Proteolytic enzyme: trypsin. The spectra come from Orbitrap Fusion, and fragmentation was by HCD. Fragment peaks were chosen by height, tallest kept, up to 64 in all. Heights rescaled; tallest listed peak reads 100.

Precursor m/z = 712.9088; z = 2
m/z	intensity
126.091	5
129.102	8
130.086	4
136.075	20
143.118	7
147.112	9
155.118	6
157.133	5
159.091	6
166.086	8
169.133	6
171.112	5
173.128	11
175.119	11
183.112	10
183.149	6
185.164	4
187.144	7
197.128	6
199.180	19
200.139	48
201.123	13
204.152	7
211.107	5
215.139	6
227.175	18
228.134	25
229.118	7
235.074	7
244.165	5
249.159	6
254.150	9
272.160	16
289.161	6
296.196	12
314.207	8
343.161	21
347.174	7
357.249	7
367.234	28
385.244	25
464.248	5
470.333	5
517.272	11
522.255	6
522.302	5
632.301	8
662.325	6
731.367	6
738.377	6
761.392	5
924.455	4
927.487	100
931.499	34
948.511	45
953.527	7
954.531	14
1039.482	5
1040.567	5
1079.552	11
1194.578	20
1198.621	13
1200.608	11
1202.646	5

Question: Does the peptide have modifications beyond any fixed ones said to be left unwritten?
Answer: No, none to report.

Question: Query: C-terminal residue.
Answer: Arginine, symbol R.

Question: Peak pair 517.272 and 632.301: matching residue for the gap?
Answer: Gap 115.029: aspartate (D), residue mass 115.027.

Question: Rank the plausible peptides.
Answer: LLSAIPVVDVENR
Posterior probability: 0.99

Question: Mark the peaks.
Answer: [(927.487, "y8"), (367.234, "b4-H2O"), (385.244, "b4"), (343.161, "internal VEN"), (199.180, "a2"), (227.175, "b2"), (272.160, "internal LSA"), (296.196, "b3-H2O"), (175.119, "y1"), (517.272, "y4"), (254.150, "internal LSA-H2O"), (314.207, "b3"), (632.301, "y5"), (357.249, "a4"), (731.367, "y6"), (289.161, "y2"), (1040.567, "y9"), (464.248, "y8 2+")]

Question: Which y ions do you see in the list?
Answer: y1, y2, y4, y5, y6, y8 and y9.

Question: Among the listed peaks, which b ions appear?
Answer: b2, b3 and b4.

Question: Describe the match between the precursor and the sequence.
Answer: Calc. m/z 712.9090, error -0.3 ppm.

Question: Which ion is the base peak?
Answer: Assignment for m/z 927.487: y8, i.e. the last 8 residues (PVVDVENR), charge 1+.